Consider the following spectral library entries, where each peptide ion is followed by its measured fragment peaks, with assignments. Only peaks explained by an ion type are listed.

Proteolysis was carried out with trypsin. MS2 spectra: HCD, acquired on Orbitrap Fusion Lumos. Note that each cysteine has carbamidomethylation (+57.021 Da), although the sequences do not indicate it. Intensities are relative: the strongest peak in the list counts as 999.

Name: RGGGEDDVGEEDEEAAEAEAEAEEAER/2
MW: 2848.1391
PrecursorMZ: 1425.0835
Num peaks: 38
157.109 52 y1-H2O+
175.119 388 y1+
201.087 86 int(EA)
214.130 84 b2+
330.131 53 int(DDV)
375.199 207 y3+
457.216 117 b5+
504.243 177 y4+
555.216 111 b6-NH3+
572.243 701 b6+
670.243 157 b7-NH3+
687.270 999 b7+
704.322 283 y6+
786.337 79 b8+
904.404 248 y8+
972.403 127 b10+
1101.446 119 b11+
1104.482 248 y10+
1199.448 99 b12-NH3+
1216.474 564 b12+
1233.521 58 y11+
1304.562 87 y12+
1345.515 100 b13+
1375.599 188 y13+
1416.072 155 prec-H2O++
1416.569 563 prec-NH3++
1474.559 123 b14+
1504.638 106 y14+
1545.596 50 b15+
1615.673 49 y15-H2O+
1633.683 397 y15+
1745.672 107 b17+
1748.705 87 y16+
1877.759 47 y17+
1945.758 65 b19+
2145.829 43 b21+
2162.886 179 y20+
2277.924 81 y21+
P(correct): 0.99

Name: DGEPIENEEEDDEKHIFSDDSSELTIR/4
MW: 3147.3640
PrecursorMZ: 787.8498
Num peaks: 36
120.081 417 F immonium
145.061 220 a2+
173.056 380 b2+
175.119 367 y1+
183.150 999 int(PI-CO)
187.072 203 int(GE)
197.129 97 int(LT-H2O)
199.072 107 int(SE-H2O)
211.144 359 int(PI)
215.139 153 int(LT)
217.082 159 int(SE)
227.103 131 int(EP)
231.098 124 int(EE-CO)
241.082 99 int(EE-H2O)
243.134 146 int(IE)
244.093 150 int(EN)
245.077 142 int(ED)
259.093 137 int(EE)
274.104 104 a3+
284.088 112 b3-H2O+
302.099 246 b3+
340.187 228 int(EPI)
389.251 312 y3+
502.336 406 y4+
631.378 236 y5+
718.412 267 y6+
805.447 330 y7+
888.941 114 y15++
920.466 278 y8+
946.456 140 y16++
1035.506 152 y9+
1122.528 511 y10+
1269.599 769 y11+
1310.576 98 y22-NH3++
1382.683 297 y12+
1519.739 176 y13+
P(correct): 0.99